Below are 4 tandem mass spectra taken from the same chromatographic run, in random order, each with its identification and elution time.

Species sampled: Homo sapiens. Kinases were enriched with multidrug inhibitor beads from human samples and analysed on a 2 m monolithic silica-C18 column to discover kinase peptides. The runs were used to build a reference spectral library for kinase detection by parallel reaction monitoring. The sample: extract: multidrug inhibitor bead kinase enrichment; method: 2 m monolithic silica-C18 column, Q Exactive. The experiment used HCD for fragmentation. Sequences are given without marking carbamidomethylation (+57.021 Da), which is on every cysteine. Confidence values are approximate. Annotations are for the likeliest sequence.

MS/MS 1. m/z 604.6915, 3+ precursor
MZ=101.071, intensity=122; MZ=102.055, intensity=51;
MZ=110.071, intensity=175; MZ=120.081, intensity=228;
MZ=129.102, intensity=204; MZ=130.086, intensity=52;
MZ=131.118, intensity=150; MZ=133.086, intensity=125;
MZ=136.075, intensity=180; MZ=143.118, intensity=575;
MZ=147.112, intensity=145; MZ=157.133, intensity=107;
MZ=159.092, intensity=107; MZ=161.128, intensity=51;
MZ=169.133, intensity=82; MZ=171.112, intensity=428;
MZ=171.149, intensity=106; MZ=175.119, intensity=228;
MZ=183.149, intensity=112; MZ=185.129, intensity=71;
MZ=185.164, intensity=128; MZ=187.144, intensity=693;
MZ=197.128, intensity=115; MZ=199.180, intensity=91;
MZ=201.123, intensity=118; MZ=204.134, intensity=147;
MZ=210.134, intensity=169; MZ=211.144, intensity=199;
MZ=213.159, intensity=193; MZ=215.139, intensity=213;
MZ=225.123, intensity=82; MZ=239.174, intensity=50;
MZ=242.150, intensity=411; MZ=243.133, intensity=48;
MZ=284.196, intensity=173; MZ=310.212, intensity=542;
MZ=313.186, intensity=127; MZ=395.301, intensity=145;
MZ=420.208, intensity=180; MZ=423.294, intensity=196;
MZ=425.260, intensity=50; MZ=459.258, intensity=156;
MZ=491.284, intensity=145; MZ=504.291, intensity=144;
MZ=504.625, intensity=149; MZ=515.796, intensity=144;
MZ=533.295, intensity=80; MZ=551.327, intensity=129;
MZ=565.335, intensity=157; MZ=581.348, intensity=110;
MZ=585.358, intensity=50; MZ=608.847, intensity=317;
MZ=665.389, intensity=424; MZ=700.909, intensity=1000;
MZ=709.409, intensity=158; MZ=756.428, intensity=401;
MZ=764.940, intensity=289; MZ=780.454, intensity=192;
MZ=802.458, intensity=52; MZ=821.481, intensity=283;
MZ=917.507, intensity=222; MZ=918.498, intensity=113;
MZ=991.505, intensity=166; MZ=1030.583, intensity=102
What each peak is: y1 +R at 175.119, y3 +IH at 425.260, y5 +GV at 581.348, y6 +Q at 709.409, y7 +A at 780.454, y8 +H at 917.507, y8^2 at 459.258, y9 +L at 1030.583, y9^2 at 515.796, y10^2 +V at 565.335, y11^2 +S at 608.847, y12^2 +L at 665.389, y13^2 +A at 700.909, y14^2 +Q at 764.940, y15^2 +L at 821.481, b2 +AV at 171.112, b3 +L at 284.196, y14-17^2 at 756.428, a2 at 143.118, int. AL-28 at 157.133, int. AL at 185.129, int. VL-28 at 185.164, int. LS at 201.123, int. VL at 213.159, int. LQ at 242.150, int. LQA at 313.186, imm(Q) at 101.071, imm(H) at 110.071
Top candidate: AVLQALSVLHAQGVIHR
Conf.: 99%
RT: 259.1 min

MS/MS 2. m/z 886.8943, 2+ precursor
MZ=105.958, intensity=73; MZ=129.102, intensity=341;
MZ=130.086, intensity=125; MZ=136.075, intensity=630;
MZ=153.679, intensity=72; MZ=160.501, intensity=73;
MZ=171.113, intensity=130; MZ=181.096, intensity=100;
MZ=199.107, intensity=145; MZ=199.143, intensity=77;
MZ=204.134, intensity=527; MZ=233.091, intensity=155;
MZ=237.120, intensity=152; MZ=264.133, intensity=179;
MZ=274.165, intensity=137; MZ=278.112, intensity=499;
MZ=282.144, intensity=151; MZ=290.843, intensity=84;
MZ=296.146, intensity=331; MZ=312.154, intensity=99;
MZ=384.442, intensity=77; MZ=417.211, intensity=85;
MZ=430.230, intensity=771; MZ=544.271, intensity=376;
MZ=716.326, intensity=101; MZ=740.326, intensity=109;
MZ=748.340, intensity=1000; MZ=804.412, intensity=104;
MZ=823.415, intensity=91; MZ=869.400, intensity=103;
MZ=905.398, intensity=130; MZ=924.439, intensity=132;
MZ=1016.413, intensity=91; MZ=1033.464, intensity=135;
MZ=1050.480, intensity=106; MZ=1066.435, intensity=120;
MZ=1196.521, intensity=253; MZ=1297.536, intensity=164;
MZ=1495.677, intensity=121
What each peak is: y2 +GK at 204.134, y4 +PE at 430.230, y5 +N at 544.271, y8 +M(ox)DV at 905.398, y9 +Q at 1033.464, y10 +Y at 1196.521, y13 +PTT at 1495.677, y13^2 at 748.340, b2 +YN at 278.112, b6 at 740.326, y1-18 at 129.102, y1-17 at 130.086, int. PT-28 at 171.113, int. PT-18 at 181.096, int. PT at 199.107, imm(Y) at 136.075
Top candidate: YNPTTYQM(ox)DVNPEGK
Conf.: 99%
RT: 174.1 min

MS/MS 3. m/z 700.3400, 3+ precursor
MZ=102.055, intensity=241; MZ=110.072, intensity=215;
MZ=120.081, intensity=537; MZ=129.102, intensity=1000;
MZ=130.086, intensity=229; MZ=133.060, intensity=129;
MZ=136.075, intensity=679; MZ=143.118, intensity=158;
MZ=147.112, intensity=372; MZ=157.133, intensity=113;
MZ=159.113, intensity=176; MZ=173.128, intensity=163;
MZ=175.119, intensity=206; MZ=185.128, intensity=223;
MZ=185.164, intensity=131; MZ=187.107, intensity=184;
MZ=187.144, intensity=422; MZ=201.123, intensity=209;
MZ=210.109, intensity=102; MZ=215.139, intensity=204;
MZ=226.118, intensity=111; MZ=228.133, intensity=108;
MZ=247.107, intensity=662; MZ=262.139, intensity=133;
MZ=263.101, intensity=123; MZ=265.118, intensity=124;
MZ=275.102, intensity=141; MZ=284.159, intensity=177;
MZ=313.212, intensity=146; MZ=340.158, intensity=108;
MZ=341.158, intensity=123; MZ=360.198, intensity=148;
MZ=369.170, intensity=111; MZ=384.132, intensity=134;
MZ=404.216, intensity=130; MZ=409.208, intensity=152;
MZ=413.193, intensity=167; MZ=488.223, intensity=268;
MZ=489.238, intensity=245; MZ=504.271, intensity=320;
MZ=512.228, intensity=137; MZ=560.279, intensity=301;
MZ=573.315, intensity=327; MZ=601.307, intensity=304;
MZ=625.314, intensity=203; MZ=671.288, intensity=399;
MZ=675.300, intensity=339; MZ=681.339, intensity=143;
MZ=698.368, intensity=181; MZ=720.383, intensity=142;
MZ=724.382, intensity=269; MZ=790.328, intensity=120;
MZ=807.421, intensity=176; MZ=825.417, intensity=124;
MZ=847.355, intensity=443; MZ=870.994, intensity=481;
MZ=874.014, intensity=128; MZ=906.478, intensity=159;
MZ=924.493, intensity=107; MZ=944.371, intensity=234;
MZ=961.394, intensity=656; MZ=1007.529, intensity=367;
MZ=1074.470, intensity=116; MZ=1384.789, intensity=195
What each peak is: y1 +R at 175.119, y3 +NA at 360.198, y4 +E at 489.238, y5 +A at 560.279, y6 +D at 675.300, y7 +D at 790.328, y8 +G at 847.355, y9 +N at 961.394, y10 +I at 1074.470, b4 at 512.228, b5 +I at 625.314, b6 +V at 724.382, b7 +T at 825.417, b8 +V at 924.493, y9-17 at 944.371, b7-18 at 807.421, b7-18^2 at 404.216, b8-18 at 906.478, b9-18 at 1007.529, b9-18^2 at 504.271, imm(E) at 102.055, imm(H) at 110.072
Top candidate: CTIHIVTVTINGDDAENAR
Conf.: 90%
RT: 231.7 min

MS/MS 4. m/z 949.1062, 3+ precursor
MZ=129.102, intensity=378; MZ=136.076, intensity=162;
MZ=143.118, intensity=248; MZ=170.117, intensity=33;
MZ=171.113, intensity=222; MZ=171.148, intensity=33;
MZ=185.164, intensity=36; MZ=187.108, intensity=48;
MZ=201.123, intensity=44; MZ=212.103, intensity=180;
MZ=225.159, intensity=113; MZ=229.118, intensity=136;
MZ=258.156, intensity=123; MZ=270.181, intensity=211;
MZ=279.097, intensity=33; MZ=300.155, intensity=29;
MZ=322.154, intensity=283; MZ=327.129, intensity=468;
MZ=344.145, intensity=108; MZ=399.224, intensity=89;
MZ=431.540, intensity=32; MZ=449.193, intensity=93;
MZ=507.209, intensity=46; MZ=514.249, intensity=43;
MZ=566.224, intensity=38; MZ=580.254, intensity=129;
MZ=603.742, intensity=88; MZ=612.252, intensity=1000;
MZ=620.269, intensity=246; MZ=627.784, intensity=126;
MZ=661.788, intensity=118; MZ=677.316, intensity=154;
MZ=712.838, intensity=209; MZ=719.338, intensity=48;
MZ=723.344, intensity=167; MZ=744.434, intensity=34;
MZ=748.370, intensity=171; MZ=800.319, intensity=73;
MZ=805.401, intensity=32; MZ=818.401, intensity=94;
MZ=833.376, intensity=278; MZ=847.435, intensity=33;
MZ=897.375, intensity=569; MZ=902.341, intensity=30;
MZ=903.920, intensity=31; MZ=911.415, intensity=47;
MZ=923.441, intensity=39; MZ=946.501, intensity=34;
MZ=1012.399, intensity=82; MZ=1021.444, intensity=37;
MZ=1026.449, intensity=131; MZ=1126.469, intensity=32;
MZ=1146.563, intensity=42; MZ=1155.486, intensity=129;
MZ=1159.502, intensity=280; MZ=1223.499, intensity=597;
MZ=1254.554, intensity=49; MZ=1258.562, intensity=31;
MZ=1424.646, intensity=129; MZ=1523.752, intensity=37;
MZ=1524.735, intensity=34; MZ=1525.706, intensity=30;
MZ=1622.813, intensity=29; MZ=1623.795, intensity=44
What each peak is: y2 +M(ox)R at 322.154, y4 +ED at 566.224, y6 +SF at 800.319, y7 +P at 897.375, y7^2 at 449.193, y8 +D at 1012.399, y10 +PN at 1223.499, y10^2 at 612.252, y11^2 +V at 661.788, b2 +GI at 171.113, b3 +V at 270.181, b4 +E at 399.224, b5 +D at 514.249, b6 +Y at 677.316, b7 +K at 805.401, b12^2 at 712.838, b13 +V at 1523.752, b14 +V at 1622.813, y2-64 at 258.156, y7-64 at 833.376, y10-64 at 1159.502, y10-64^2 at 580.254, y10-17^2 at 603.742, y11-64 at 1258.562, a2 at 143.118, int. VE-28 at 201.123, int. PN at 212.103, int. VE at 229.118, int. DY at 279.097, int. PND at 327.129, int. VED at 344.145, int. VEDY at 507.209, int. PPFYD at 620.269, int. PPFYDV at 719.338, imm(Y) at 136.076
Top candidate: GIVEDYKPPFYDVVPNDPSFEDM(ox)R
Conf.: 99%
RT: 295.8 min